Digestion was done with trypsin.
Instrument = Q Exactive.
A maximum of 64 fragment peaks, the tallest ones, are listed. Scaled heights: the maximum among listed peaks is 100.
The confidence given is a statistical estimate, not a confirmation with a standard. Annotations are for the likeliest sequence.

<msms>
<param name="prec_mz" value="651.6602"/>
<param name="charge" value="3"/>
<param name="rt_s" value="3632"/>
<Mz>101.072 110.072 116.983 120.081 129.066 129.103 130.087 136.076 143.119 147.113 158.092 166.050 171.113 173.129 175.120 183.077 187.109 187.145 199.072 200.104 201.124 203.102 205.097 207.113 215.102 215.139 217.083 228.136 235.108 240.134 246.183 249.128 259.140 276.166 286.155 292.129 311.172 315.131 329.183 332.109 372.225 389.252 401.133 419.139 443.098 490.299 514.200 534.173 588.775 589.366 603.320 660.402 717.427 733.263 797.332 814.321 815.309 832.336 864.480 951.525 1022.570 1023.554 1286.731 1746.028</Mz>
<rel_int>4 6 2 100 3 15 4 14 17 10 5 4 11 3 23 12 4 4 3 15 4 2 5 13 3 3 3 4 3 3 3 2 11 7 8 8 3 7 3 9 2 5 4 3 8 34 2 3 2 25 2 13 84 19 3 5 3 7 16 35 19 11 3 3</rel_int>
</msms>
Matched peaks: 175.120 -> y1 +R; 276.166 -> y2 +T; 389.252 -> y3 +I; 490.299 -> y4 +T; 589.366 -> y5 +V; 660.402 -> y6 +A; 717.427 -> y7 +G; 951.525 -> y9 +SF; 1022.570 -> y10 +A; 200.104 -> b2 +AQ; 315.131 -> b3 +D; 733.263 -> b7; 832.336 -> b8 +V; 158.092 -> y1-NH3; 259.140 -> y2-NH3; 372.225 -> y3-NH3; 183.077 -> b2-NH3; 814.321 -> b8-H2O; 815.309 -> b8-NH3; 129.066 -> internal-GA; 143.119 -> internal-VA-CO; 171.113 -> internal-VA; 173.129 -> internal-VT-CO; 187.109 -> internal-DV-CO; 187.145 -> internal-TI-CO; 199.072 -> internal-SE-H2O; 201.124 -> internal-VT; 205.097 -> internal-FG; 207.113 -> internal-SF-CO; 215.102 -> internal-DV; 215.139 -> internal-TI; 217.083 -> internal-SE; 228.136 -> internal-GAV; 235.108 -> internal-SF; 292.129 -> internal-SFG; 329.183 -> internal-GAVT; 332.109 -> internal-SED; 419.139 -> internal-DSSE; 101.072 -> immonium Q; 120.081 -> immonium F
Sequences that fit:
1. AQDSSEDVVASFGAVTITR [secure, 99%]
Precursor mass error: +5.2 ppm
Backbone bonds with an ion: 13 of 18
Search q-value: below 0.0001
Protein match: Lipoprotein (FUT82_09020, A0A0B7GX95)
Location: 55-73
Measured neutral mass: 1951.959 Da
Residues the ladder does not order: A1-Q2, S4-D7, S11-F12